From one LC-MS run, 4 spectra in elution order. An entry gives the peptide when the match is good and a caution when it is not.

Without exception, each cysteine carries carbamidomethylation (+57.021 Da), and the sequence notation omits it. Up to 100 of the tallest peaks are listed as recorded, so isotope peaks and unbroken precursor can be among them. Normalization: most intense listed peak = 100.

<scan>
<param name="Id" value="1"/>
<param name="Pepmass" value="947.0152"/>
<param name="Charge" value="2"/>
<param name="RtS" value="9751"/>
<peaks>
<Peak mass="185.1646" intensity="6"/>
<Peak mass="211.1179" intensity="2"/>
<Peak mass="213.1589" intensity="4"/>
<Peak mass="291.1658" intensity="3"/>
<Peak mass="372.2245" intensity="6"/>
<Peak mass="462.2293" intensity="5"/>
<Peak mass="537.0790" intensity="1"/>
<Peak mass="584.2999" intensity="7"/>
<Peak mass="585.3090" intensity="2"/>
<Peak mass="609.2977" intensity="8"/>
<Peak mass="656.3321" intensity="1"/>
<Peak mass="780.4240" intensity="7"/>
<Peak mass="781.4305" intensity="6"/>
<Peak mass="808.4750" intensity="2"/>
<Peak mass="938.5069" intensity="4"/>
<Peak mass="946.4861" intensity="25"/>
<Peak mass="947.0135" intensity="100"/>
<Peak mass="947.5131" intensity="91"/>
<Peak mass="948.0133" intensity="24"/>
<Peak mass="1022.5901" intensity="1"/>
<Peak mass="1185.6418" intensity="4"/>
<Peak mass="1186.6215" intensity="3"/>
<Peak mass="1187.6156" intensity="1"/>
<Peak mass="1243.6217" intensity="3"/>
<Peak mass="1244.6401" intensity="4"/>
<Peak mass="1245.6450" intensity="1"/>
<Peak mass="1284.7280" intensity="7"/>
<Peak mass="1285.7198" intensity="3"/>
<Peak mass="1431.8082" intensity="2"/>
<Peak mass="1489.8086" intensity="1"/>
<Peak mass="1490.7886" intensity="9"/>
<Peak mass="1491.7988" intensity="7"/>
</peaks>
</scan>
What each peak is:
185.1646: int(LV-CO)
211.1179: b2-NH3
213.1589: int(LV)
291.1658: y3
462.2293: y5
609.2977: y6
808.4750: b8
938.5069: parent-NH3(2+)
947.0135: parent(2+)
947.5131: parent(2+) 13C
948.0133: parent(2+) 13C2
1022.5901: b10
1185.6418: b11
1284.7280: b12
1431.8082: b13
Top candidate: ARPLVVGDTIYVFGNSGK
Probability correct: 90%
Theoretical neutral mass: 1892.0156 Da; Cleavages seen: 6 of 17; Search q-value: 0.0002; Precursor neutral mass: 1892.016 Da

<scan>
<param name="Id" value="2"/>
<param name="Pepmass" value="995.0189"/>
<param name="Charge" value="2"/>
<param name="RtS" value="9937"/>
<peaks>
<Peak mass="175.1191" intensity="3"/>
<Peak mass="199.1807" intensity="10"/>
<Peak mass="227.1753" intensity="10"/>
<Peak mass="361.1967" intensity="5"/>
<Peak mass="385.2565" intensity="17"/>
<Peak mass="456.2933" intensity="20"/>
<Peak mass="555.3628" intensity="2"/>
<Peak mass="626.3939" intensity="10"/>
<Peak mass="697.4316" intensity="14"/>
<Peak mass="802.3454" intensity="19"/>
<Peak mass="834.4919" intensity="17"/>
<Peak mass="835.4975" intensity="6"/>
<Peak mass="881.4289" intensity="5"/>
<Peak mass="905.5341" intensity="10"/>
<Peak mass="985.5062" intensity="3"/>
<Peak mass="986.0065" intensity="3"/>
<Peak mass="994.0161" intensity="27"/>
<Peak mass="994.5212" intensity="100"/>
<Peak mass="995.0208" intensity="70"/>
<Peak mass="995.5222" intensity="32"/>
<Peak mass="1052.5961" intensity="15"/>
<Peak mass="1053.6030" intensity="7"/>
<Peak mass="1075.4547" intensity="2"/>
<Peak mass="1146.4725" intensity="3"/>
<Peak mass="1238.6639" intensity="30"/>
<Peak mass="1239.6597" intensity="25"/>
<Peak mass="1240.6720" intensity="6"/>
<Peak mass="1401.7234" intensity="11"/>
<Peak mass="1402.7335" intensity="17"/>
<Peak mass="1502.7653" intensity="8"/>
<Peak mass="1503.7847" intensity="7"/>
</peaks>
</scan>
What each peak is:
175.1191: y1
199.1807: a2
227.1753: b2
385.2565: y3
456.2933: y4
555.3628: y5
626.3939: y6
995.0208: parent(2+)
995.5222: parent(2+) 13C
Top candidate: ILEETYGVFSHSAVAPLR
Probability correct: 80%
Competing matches: something else (20%)
Precursor neutral mass: 1988.023 Da

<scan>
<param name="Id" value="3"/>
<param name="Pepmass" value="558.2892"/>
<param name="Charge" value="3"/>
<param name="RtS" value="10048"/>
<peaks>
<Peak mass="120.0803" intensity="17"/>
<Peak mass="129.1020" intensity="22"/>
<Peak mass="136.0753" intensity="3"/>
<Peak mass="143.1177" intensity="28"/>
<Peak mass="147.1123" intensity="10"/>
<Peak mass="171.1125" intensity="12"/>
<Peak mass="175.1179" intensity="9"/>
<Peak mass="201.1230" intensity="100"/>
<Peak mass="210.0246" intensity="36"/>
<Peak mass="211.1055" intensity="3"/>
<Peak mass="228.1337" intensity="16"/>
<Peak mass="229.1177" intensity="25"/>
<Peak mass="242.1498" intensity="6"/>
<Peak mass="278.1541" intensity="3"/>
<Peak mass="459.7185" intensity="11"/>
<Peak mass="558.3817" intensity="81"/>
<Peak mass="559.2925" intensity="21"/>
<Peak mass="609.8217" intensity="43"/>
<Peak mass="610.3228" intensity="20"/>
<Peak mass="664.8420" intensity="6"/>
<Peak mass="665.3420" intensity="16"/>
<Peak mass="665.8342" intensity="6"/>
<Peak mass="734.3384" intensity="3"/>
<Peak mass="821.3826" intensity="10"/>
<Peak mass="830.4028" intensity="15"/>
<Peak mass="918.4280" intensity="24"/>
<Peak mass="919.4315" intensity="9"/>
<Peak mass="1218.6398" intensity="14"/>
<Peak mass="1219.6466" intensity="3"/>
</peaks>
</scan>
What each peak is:
120.0803: Imm-F
143.1177: a2
171.1125: b2
175.1179: y1
242.1498: b3
459.7185: y8(2+)
734.3384: y6
821.3826: y7
918.4280: y8
919.4315: y8 13C
Top candidate: GLAIDTALPSGEEFPR
Probability correct: 65%
Competing matches: GLALDTALPSGEEFPR (20%)
The sequence fits with Ile and with Leu.
Precursor neutral mass: 1671.846 Da

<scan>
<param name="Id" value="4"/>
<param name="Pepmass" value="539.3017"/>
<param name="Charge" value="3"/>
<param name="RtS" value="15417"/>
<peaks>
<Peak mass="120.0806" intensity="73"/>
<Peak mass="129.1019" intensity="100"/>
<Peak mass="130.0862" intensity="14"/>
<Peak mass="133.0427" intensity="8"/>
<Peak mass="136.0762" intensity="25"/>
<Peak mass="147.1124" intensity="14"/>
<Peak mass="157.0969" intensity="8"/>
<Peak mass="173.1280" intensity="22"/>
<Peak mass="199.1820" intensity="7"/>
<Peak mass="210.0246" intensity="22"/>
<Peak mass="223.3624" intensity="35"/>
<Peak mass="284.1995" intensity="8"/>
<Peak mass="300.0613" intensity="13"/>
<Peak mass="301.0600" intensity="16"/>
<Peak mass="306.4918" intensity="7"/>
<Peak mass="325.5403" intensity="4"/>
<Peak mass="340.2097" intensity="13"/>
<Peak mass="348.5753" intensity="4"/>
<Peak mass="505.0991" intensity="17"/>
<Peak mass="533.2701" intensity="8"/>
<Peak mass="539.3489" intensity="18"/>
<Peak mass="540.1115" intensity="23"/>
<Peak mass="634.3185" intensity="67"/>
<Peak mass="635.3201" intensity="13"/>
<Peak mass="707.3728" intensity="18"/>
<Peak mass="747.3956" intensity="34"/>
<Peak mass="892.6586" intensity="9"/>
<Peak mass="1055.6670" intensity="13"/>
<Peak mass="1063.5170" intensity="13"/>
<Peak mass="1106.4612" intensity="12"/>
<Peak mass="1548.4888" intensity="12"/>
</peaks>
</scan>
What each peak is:
129.1019: a2
130.0862: y1-NH3
133.0427: Imm-C(cam)
147.1124: y1
157.0969: b2
533.2701: y4
634.3185: y5
635.3201: y5 13C
747.3956: y6
1063.5170: y9
Top candidate: GVGLLLGCVLTEAWK
Probability correct: 90%
Theoretical neutral mass: 1614.8803 Da; Cleavages seen: 6 of 14; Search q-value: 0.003; Precursor neutral mass: 1614.883 Da

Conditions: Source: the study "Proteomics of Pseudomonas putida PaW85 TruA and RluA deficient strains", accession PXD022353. Sample species: Pseudomonas putida KT2440. Recorded for this sample: strain: PaW85 (KT2440 isogenic); material: whole cells; genotype: wild type; medium: M9 glucose + casamino acids; time: mid-log phase. Peptides were produced with trypsin as the protease. Spectrometer: LTQ Orbitrap XL.